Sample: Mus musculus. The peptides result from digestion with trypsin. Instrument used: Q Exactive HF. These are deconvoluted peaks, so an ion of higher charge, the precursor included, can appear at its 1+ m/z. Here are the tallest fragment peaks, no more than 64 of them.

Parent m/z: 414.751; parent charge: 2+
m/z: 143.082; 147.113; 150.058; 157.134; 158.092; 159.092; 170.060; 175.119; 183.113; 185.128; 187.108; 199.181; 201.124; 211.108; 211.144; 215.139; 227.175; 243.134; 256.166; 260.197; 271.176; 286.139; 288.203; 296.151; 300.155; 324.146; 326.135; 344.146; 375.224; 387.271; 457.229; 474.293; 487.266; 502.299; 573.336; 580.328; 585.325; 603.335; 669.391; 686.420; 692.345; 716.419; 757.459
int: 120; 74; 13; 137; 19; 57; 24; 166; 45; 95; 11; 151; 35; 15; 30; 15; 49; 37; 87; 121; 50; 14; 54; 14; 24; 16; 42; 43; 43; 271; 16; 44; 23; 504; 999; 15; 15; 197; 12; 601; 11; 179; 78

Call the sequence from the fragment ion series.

Precursor: m/z 414.751; charge: 2+; neutral mass: 827.487 Da.

Starting from water plus a proton (19.018), the y series reads from the C-terminus:
y1 175.119: +156.101 = R
y2 288.203: +113.084 = L/I
y3 387.271: +99.068 = V
y4 502.299: +115.028 = D
y5 573.336: +71.037 = A
y6 686.420: +113.084 = L/I
y7 757.459: +71.039 = A
Between the last y ion and the whole peptide (MH+): 71.04 = A

Beginning at a proton (1.007), read the b ions from the N-terminus:
b2 143.082: +142.075 = maybe A + A
b3 256.166: +113.084 = L/I

The assignment is AALADVLR, and calculation gives its mass as 827.487 Da. The steps do not tell L from I, so the letters chosen there are not shown by the ladders.

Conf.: 0.99
Annotation: y1 (175.119); y2 (288.203); y3 (387.271); y4 (502.299); y5 (573.336); y6 (686.420); y7 (757.459); b2 (143.082); b3 (256.166); y1-NH3 (158.092); y2-NH3 (271.176); y6-NH3 (669.391); internal AL-CO (157.134); internal AL (185.128); internal ADV (286.139); internal LAD (300.155)